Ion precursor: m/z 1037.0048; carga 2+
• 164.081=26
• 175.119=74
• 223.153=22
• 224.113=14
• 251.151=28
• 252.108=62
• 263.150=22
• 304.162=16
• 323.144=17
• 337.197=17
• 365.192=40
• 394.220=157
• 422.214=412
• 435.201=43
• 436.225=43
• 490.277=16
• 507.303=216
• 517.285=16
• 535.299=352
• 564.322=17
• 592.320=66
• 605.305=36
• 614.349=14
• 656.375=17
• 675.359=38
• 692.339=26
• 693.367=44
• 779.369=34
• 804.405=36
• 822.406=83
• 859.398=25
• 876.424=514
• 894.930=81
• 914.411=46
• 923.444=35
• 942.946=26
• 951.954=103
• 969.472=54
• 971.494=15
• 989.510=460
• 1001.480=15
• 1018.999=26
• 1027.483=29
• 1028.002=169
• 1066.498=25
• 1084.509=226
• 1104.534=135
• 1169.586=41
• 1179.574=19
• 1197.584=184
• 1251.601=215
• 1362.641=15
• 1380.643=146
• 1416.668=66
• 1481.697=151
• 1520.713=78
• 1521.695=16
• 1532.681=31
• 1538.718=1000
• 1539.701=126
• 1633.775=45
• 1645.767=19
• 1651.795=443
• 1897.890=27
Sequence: AVGGHIGTEFDLPSSGIMER, 99%
Modified residues: none
Molecular formula: C89H141N25O30S
Precursor error: -2.2 ppm
Share of listed intensity explained: 92%
Bonds covered: 18 of 19
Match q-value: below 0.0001
Source protein: Methyltransferase (SMACR_09545, A0A8S8ZWZ3)
Residues: 275-294
Residues whose order the peaks leave open: G16-I17
Explained peaks:
- 175.119: y1
- 223.153: int. HI-CO
- 251.151: int. HI
- 252.108: int. GGH
- 304.162: y2
- 365.192: int. GGHI
- 394.220: a5
- 422.214: b5
- 435.201: y3
- 507.303: a6
- 517.285: b6-H2O
- 535.299: b6
- 564.322: a7
- 592.320: b7
- 605.305: y5
- 675.359: b8-H2O
- 692.339: y6
- 693.367: b8
- 779.369: y7
- 804.405: b9-H2O
- 822.406: b9
- 859.398: y8-NH3
- 876.424: y8
- 894.930: y16(2+)
- 923.444: y17(2+)
- 942.946: y18-H2O(2+)
- 951.954: y18(2+)
- 969.472: b10
- 971.494: y9-H2O
- 989.510: y9
- 1001.480: y19(2+)
- 1028.002: prec-H2O(2+)
- 1066.498: b11-H2O
- 1084.509: b11
- 1104.534: y10
- 1169.586: a12
- 1179.574: b12-H2O
- 1197.584: b12
- 1251.601: y11
- 1362.641: y12-H2O
- 1380.643: y12
- 1481.697: y13
- 1520.713: y14-H2O
- 1521.695: y14-NH3
- 1538.718: y14
- 1633.775: y15-H2O
- 1651.795: y15

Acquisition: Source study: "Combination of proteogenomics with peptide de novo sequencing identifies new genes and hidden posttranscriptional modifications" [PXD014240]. Sample source (organism): Sordaria macrospora. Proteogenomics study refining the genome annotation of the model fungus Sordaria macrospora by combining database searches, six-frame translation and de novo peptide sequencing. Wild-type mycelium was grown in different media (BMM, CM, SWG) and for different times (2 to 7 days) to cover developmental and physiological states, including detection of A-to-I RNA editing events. Experimental condition: strain: R19027 (wild type); genotype: wild type; genome: PRJNA391581; material: mycelium; time: 7 days; medium: BMM liquid medium; method: trypsin digestion, pH 8. Proteins were digested with trypsin.